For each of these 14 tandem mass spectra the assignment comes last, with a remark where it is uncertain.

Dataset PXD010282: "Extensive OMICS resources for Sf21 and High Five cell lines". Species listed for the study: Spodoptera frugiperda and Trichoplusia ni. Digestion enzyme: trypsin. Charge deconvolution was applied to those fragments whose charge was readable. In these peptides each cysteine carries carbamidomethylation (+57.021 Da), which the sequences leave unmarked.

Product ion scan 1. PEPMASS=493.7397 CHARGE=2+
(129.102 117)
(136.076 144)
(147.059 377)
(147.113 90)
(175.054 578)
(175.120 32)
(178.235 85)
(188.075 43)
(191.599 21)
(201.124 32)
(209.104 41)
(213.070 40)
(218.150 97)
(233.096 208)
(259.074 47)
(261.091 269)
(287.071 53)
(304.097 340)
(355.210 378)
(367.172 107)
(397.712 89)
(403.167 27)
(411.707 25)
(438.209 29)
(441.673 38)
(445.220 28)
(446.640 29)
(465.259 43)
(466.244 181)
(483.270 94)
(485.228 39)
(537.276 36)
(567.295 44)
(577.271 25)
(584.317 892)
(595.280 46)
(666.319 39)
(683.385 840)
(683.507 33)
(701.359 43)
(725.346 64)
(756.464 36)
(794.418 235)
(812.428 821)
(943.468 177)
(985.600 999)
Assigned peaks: y1-H2O 129.102; a1 147.059; y1 147.113; b1 175.054; y2-NH3 201.124; int(HA) 209.104; y2 218.150; b2 304.097; y3 355.210; int(TQH) 367.172; y7-H2O^2+ 397.712; b3 403.167; int(TQHA) 438.209; y4-H2O 465.259; y4-NH3 466.244; y4 483.270; precursor-NH3^2+ 485.228; y5-NH3 567.295; y5 584.317; y6 683.385; y7-H2O 794.418; y7 812.428
Possible peptides:
* (carb)-MEVTQHAK, high

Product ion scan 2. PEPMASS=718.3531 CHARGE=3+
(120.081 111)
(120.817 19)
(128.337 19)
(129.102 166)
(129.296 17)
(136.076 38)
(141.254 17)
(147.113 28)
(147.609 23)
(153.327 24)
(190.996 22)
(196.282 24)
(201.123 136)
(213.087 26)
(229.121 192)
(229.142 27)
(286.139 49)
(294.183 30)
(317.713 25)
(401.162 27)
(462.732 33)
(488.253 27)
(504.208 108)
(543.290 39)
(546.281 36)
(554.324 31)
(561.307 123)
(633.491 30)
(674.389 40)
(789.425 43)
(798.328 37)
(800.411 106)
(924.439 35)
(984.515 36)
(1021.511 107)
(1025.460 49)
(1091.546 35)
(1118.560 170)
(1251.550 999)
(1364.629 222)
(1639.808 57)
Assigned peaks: immonium F 120.081; y1-H2O 129.102; immonium Y 136.076; y1 147.113; a2 201.123; b2 229.121; int(DLG) 286.139; y2 294.183; b7 789.425; y6 798.328; y8 1025.460; y10 1251.550; y11 1364.629; y13 1639.808
Possible peptides:
* IDLGDFKLPENLN(-nh3)DEYFK, very low
* IDLGDFKLPEN(-nh3)LNDEYFK, very low

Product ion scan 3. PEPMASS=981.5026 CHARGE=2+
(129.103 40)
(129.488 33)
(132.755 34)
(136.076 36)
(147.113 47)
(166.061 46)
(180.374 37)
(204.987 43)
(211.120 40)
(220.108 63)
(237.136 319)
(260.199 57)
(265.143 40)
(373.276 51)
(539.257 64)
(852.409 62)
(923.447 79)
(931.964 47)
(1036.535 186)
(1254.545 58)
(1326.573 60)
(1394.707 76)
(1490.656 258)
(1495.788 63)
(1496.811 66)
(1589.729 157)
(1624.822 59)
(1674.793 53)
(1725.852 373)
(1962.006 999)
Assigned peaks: y1-H2O 129.103; y1 147.113; b2 237.136; y2 260.199; y3 373.276; y17-NH3^2+ 923.447; y17^2+ 931.964; b14 1490.656; y14 1495.788; b15 1589.729; y15 1624.822; y16 1725.852; precursor 1962.006
Possible peptides:
* VHTEFGEINPATGDVIIK with a sodium ion in place of a proton (+21.982 Da) (unlocalised), low

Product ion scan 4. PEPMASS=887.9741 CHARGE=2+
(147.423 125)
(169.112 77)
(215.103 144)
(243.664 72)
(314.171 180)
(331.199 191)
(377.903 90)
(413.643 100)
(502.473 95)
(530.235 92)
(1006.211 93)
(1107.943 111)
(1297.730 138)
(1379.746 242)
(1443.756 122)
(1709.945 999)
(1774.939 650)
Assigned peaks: b2 215.103; b3 314.171; y3 331.199; b13-CH4SO 1379.746; b13 1443.756
Possible peptides:
* DVVIVATREELAM(ox)PSK via the M+1 peak, low

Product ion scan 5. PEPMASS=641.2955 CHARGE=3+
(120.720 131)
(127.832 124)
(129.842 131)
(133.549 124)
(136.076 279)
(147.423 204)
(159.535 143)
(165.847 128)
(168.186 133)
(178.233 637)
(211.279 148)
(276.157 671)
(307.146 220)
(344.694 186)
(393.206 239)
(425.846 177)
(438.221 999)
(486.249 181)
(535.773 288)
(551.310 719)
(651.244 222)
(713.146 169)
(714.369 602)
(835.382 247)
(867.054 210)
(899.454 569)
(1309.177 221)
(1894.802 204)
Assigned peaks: immonium Y 136.076; b5^2+ 276.157; y2 307.146; b7^2+ 393.206; b4 438.221; b5 551.310; y5 651.244; b6 714.369; b8 899.454
Possible peptides:
* RSGHLYANADAIDDNCK via the M+2 peak, high

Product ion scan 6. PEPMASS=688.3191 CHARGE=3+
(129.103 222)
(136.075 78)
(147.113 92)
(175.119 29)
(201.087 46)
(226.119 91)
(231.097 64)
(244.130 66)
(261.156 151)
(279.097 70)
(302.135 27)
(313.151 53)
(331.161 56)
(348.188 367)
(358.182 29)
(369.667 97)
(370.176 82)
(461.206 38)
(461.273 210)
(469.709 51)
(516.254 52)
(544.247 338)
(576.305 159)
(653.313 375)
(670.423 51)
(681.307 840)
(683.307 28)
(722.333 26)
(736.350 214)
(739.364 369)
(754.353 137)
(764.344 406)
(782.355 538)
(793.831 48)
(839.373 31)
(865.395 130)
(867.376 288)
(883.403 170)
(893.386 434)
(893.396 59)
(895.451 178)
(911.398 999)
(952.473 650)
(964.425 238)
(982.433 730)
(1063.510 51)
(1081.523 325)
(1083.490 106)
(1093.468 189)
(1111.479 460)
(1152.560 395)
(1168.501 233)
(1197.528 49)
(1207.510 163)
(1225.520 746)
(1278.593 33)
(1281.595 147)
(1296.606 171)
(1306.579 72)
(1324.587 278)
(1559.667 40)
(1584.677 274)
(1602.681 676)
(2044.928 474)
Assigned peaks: y1-H2O 129.103; immonium Y 136.075; y1 147.113; int(EA) 201.087; int(TE) 231.097; y2-NH3 244.130; y2 261.156; int(YD) 279.097; int(TEA) 302.135; y3-NH3 331.161; y3 348.188; b3 358.182; y4 461.273; a5 516.254; b5 544.247; y5 576.305; a6 653.313; b6 681.307; y13-NH3^2+ 683.307; y6-NH3 722.333; y6 739.364; b7-H2O 764.344; b7 782.355; a8 883.403; b8-H2O 893.386; y8 895.451; b8 911.398; y9 952.473; b9-H2O 964.425; b9 982.433; y10-H2O 1063.510; y10 1081.523; a10 1083.490; b10-H2O 1093.468; b10 1111.479; y11 1152.560; b11 1168.501; a12 1197.528; b12-H2O 1207.510; b12 1225.520; y12 1281.595; b13-H2O 1306.579; b13 1324.587; b15-H2O 1584.677; b15 1602.681
Possible peptides:
* (carb)-GTRGEHTEAEGGVYDISNK, high

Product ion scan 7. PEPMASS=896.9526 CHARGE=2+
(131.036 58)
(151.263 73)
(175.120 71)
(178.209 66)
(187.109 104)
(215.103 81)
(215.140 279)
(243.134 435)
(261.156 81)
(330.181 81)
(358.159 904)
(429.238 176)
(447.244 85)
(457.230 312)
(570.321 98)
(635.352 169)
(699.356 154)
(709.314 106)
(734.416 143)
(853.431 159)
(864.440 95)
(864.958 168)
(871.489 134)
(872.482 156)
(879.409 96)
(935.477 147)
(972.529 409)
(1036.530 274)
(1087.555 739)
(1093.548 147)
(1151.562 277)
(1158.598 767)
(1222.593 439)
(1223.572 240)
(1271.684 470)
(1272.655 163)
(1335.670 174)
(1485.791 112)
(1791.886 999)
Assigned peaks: y1 175.120; a2 215.140; b2 243.134; b3 358.159; a4 429.238; b4 457.230; b5 570.321; y5-CH4SO 635.352; y5 699.356; y6-CH4SO 734.416; y7 935.477; y8-CH4SO 972.529; y8 1036.530; y9-CH4SO 1087.555; b10 1093.548; y9 1151.562; y10-CH4SO 1158.598; y10 1222.593; y11-CH4SO 1271.684; y11 1335.670
Possible peptides:
* LEDVLADTHVLYM(ox)TR via the M+1 peak, very high

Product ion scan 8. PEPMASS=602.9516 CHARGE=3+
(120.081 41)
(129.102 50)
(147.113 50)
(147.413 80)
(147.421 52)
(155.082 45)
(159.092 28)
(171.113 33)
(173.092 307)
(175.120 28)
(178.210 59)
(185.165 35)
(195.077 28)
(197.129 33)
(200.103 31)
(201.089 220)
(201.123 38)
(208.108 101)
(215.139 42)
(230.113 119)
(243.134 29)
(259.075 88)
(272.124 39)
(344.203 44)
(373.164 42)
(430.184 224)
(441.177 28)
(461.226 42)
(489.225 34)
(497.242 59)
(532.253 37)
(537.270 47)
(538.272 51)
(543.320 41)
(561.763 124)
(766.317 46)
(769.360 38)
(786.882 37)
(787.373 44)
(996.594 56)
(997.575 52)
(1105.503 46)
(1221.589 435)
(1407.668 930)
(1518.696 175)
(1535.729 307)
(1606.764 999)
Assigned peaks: immonium W 159.092; a2 173.092; y1 175.120; int(AQ) 200.103; b2 201.089; b3 272.124; y7^2+ 497.242; y8^2+ 561.763; y8-NH3 1105.503; y9 1221.589; y10 1407.668; y11-NH3 1518.696; y11 1535.729; y12 1606.764
Possible peptides:
* AEAQWVESVEEW(diox)RR, moderate

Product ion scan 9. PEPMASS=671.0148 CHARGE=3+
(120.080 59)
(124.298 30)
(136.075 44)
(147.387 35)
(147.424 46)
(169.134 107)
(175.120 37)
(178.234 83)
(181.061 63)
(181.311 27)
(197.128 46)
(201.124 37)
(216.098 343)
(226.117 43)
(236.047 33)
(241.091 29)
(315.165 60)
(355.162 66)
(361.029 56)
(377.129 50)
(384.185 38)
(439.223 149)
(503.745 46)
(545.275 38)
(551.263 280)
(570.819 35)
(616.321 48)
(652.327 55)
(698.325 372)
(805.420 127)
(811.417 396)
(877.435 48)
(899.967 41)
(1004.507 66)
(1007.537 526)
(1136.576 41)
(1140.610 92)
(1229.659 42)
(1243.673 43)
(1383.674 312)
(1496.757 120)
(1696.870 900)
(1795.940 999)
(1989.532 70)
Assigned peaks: immonium F 120.080; int(PV-CO) 169.134; y1 175.120; int(PV) 197.128; int(SI) 201.124; b2 216.098; int(PQ) 226.117; b3 315.165; b4-H2O 384.185; y5 551.263; y6 698.325; y14^2+ 805.420; y7 811.417; b9 1004.507; y9 1007.537; y12 1383.674; y13 1496.757; y15 1696.870; y16 1795.940
Possible peptides:
* SQVSIIPQEPVLFSGTMR plus a sodium ion in place of a proton (+21.982 Da), site not determined, high

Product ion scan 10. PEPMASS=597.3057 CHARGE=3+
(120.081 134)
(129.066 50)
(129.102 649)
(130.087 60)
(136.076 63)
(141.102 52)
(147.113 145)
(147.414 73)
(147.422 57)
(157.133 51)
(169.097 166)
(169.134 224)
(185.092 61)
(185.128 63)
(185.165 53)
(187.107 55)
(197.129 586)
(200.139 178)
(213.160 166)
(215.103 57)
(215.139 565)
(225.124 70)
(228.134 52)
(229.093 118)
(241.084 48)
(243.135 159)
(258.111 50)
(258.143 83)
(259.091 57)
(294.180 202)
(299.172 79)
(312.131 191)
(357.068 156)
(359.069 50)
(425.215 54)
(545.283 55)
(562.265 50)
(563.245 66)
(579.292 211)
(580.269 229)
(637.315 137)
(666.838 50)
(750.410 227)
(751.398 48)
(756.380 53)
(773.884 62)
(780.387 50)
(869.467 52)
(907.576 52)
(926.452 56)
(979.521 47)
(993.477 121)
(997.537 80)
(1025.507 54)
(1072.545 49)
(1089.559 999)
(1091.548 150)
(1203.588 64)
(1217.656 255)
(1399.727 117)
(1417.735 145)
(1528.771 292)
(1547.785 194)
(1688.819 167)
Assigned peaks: immonium F 120.081; int(GA) 129.066; y1-H2O 129.102; y1-NH3 130.087; y1 147.113; int(AL-CO) 157.133; int(AL) 185.128; y3^2+ 197.129; int(AK) 200.139; a2 215.139; b2-H2O 225.124; int(EE-H2O) 241.084; b2 243.135; int(EE) 259.091; y2 294.180; y10^2+ 545.283; y5 637.315; y6 750.410; y14^2+ 773.884; b7-NH3 780.387; y10-NH3 1072.545; y10 1089.559; y11 1217.656; y13-H2O 1399.727; y13 1417.735; y14-H2O 1528.771
Possible peptides:
* EIEEAKPNGALDEVFK via the M+1 peak, very high

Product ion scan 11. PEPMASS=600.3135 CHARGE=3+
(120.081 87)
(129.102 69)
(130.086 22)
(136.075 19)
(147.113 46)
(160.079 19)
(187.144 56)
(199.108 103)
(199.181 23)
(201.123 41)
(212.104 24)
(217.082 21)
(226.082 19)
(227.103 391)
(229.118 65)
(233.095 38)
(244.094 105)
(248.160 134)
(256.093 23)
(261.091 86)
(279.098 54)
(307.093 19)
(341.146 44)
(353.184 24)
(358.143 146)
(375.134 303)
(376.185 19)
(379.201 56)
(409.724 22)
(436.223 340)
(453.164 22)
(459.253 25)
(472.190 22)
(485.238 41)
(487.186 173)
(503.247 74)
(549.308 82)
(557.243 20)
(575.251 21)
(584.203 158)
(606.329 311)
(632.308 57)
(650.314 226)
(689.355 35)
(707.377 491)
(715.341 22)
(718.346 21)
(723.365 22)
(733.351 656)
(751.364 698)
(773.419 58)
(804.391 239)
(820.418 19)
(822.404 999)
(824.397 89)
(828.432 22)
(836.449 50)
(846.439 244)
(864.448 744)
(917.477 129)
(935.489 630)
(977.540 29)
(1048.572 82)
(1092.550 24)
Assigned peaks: immonium F 120.081; y1-H2O 129.102; y1-NH3 130.086; y1 147.113; b2-NH3 199.108; int(ID-CO) 201.123; int(SE) 217.082; int(ID) 229.118; int(MT) 233.095; y2 248.160; b7^2+ 376.185; y3 379.201; y4 436.223; b5-H2O 485.238; b5 503.247; y5 549.308; y6 606.329; b6-H2O 632.308; b6 650.314; y7 707.377; a7 723.365; b7-H2O 733.351; b7 751.364; y8-H2O 804.391; y8 822.404; a8 836.449; b8-H2O 846.439; b8 864.448; y9-H2O 917.477; y9 935.489; b9 977.540; y10 1048.572; b10 1092.550
Possible peptides:
* KSEGTFTIIDTGIGMTK, very high

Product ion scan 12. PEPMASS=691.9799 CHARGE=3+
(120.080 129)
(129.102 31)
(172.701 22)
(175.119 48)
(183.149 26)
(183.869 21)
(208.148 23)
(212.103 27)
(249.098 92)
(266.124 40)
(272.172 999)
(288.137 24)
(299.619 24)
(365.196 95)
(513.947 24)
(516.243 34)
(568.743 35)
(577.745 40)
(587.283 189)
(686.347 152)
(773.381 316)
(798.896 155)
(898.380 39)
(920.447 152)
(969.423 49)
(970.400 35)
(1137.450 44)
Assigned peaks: immonium F 120.080; y1 175.119; b2-NH3 249.098; b2 266.124; y2 272.172; b3 365.196; y4 516.243; b10-H2O^2+ 568.743; b10^2+ 577.745; y5 587.283; y6 686.347; y7 773.381; b7 898.380; y8 920.447; b8 969.423; b10-NH3 1137.450
Possible peptides:
* QHVW(ox)ESDANAFSVAEDPR, moderate

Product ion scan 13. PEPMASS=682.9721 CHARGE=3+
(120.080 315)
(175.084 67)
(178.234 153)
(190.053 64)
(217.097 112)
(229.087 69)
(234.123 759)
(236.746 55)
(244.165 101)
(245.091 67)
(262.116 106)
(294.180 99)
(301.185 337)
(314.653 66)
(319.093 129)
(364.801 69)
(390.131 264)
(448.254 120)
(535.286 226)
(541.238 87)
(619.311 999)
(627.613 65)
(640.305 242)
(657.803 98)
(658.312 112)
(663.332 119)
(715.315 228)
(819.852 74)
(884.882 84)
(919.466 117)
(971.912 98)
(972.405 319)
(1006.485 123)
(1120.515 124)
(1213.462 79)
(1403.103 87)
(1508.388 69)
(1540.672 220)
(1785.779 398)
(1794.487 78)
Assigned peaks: immonium F 120.080; a2 234.123; y2 244.165; b2-NH3 245.091; b2 262.116; y3 301.185; y4 448.254; y5 535.286; y12^2+ 657.803; y6 663.332; y13^2+ 715.315; y16-NH3^2+ 884.882; y8 919.466; y9 1006.485; y10 1120.515; y14-NH3 1540.672; y16 1785.779
Possible peptides:
* NFNNQN(deam)GHNSQQQSFGPK, high

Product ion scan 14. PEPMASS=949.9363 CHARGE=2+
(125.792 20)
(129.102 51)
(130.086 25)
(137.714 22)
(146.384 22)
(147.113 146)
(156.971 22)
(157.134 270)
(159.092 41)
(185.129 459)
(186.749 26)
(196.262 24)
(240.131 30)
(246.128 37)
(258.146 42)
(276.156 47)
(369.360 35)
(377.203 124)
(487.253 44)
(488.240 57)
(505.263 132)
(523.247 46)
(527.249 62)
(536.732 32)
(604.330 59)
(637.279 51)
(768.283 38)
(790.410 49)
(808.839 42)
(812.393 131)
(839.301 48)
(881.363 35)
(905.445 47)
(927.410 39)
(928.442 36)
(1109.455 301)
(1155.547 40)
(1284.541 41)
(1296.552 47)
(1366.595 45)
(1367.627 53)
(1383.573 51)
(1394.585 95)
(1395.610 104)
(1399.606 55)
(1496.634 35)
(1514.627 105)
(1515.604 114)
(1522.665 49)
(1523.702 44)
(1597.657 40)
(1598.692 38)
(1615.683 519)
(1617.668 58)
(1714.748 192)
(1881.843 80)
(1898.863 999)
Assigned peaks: y1-H2O 129.102; y1-NH3 130.086; y1 147.113; a2 157.134; immonium W 159.092; b2 185.129; y2-H2O 258.146; y2 276.156; y3 377.203; y4-H2O 487.253; y4-NH3 488.240; y4 505.263; y5 604.330; y6 790.410; b8 881.363; y7 905.445; b10 1109.455; y9 1155.547; y11 1399.606; y12-H2O 1496.634; y12 1514.627; b13 1522.665; y13-H2O 1597.657; y13 1615.683; y14 1714.748; precursor 1898.863
Possible peptides:
* ALVTDDEDIDWVQTEK plus a sodium ion in place of a proton (+21.982 Da), site not determined, high